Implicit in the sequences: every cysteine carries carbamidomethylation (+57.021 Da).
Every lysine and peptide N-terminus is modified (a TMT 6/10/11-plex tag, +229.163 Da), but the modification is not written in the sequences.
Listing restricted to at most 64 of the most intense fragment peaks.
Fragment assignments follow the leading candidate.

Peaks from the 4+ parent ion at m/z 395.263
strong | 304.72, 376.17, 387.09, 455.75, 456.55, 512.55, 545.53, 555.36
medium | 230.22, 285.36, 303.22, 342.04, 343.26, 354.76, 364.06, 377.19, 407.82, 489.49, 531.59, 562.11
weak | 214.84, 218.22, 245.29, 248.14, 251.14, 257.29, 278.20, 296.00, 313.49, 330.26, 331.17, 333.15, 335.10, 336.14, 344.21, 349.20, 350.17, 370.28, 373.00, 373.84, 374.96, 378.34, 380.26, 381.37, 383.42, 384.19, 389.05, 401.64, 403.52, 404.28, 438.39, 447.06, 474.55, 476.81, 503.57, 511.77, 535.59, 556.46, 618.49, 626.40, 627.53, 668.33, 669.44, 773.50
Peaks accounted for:
245.29 → y2++
342.04 → y6+++
364.06 → b7+++
374.96 → y7+++
376.17 → y1
387.09 → y4++
438.39 → b2-H2O
455.75 → y5++
476.81 → b6++
489.49 → y2
512.55 → y6++
545.53 → b7++
555.36 → b3
556.46 → b3 isotope
562.11 → y7++
618.49 → y8++
626.40 → y3
627.53 → y3 isotope
668.33 → b4
669.44 → b4 isotope
773.50 → y4
Plausible peptides:
1. IIVLHFHLK, probability 99%
Molecular formula: C72[13C]8H130N16[15N]2O14; Calculated monoisotopic mass: 1577.0223 Da; Explained intensity: 56%; Bond coverage: 8 of 8; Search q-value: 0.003; From protein: FACT complex subunit SPT16 (SUPT16H, Q9Y5B9); Residues: 717-725; Species: Homo sapiens; Observed mass: 1577.023 Da; Residues the ladder does not order: none

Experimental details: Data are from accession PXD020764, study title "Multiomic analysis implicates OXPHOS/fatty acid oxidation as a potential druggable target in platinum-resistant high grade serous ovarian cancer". The material is from Homo sapiens. Recorded for this sample: material: cells; health: high grade serous ovarian cancer; extract: acetyl-lysine peptide enrichment (acetylome); multiplexed conditions: cell line pairs (platinum-sensitive and resistant), carboplatin 8 h, 24 h or vehicle, plus bridge channel. Protease: trypsin. Mass spectrometer: Orbitrap Fusion. Fragmentation method: CID. The fragment scans are low resolution (about ±0.5 m/z).